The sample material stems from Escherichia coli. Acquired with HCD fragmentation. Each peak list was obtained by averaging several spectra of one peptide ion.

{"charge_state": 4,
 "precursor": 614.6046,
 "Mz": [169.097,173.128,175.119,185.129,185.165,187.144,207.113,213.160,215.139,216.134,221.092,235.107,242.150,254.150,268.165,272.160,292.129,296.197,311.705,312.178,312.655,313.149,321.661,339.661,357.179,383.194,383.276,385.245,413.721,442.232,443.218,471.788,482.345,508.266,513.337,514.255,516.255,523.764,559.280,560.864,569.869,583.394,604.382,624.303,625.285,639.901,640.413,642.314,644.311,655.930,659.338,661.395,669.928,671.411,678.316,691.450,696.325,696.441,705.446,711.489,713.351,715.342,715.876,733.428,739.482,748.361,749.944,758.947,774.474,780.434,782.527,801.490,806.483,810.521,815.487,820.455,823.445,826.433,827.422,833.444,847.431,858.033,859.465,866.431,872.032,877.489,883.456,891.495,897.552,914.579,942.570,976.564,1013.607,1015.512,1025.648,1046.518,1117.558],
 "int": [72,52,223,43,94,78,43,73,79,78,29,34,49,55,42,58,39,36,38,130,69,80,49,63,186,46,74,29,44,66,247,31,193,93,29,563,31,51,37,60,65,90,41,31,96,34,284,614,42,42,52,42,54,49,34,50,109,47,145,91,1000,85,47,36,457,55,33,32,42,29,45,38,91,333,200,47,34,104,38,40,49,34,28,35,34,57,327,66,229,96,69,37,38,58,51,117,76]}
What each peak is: y1 175.119, y2 312.178, y3 443.218, y4 514.255, y5 642.314, y5++ 321.661, y6 713.351, y6++ 357.179, y7 826.433, y7++ 413.721, y8 883.456, y8++ 442.232, y9 1046.518, y9++ 523.764, y10 1117.558, y10++ 559.280, y12++ 659.338, y13++ 715.876, y15++ 823.445, b3 383.276, b4 482.345, b5 583.394, b6 640.413, b7 739.482, b8 810.521, b9 897.552, b10 1025.648, b11++ 569.869, b13++ 669.928, b14++ 705.446, b16++ 815.487, b17++ 872.032, y5-NH3 625.285, y5-NH3++ 313.149, y6-NH3 696.325, y8-NH3 866.431, b6-H2O++ 311.705, b11-H2O++ 560.864, b12-H2O++ 604.382, b14-H2O++ 696.441, b16-H2O++ 806.483, a7 711.489, a8 782.527, int IA 185.129, int LV-CO 185.165, int AY-CO 207.113, int LV 213.160, int SK 216.134, int YG 221.092, int AY 235.107, int GIA 242.150, int SIA-H2O 254.150, int SIA 272.160, int AYG 292.129, int LSIA 385.245
Suggested sequence: RILVTGVASKLSIAYGIAQAMHR
Probability: 99%
Modifications: none
Share of listed intensity explained: 79%
Bonds covered: 19 of 22
Protein: Enoyl-[acyl-carrier-protein] reductase [NADH] FabI (fabI, P0AEK4)
Species: Escherichia coli